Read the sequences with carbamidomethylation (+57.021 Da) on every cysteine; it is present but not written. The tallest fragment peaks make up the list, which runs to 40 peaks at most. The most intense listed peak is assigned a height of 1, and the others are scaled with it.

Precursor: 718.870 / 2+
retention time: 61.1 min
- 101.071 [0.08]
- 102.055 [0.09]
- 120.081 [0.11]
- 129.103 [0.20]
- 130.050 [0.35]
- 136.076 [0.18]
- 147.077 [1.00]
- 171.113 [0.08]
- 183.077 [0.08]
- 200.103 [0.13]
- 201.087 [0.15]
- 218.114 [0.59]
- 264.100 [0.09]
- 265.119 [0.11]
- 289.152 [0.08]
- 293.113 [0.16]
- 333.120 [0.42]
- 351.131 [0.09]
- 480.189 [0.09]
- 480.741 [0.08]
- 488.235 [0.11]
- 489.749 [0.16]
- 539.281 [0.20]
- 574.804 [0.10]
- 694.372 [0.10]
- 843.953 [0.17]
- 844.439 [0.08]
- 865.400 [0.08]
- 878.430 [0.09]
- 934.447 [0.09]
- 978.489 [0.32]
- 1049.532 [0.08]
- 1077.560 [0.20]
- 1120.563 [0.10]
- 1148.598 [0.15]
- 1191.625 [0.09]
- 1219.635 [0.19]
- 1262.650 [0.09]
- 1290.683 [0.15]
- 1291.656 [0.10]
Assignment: LRYTDESLVAAAQ
Estimated confidence: 0.99
PTMs: none; Formula: C62H101N17O22; Calculated monoisotopic mass: 1435.7307 Da; Bond coverage: 6 of 12; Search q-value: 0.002; Observed mass: 1435.725 Da; Order taken from the database: L1-S7
Assignments:
* 147.08 = y1
* 218.11 = y2
* 289.15 = y3
* 865.40 = b7
* 978.49 = b8
* 489.75 = b8++
* 1077.56 = b9
* 539.28 = b9++
* 1148.60 = b10
* 574.80 = b10++
* 1219.64 = b11
* 1290.68 = b12
* 130.05 = y1-NH3
* 200.10 = y2-H2O
* 201.09 = y2-NH3
* 480.74 = b8-H2O++
* 171.11 = internal VA
* 265.12 = internal YT
* 101.07 = imm(Q)
* 102.06 = imm(E)
* 136.08 = imm(Y)

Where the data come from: Organism: Marchantia polymorpha. Protein cleavage by trypsin. Fragmentation: HCD; instrument: Q Exactive.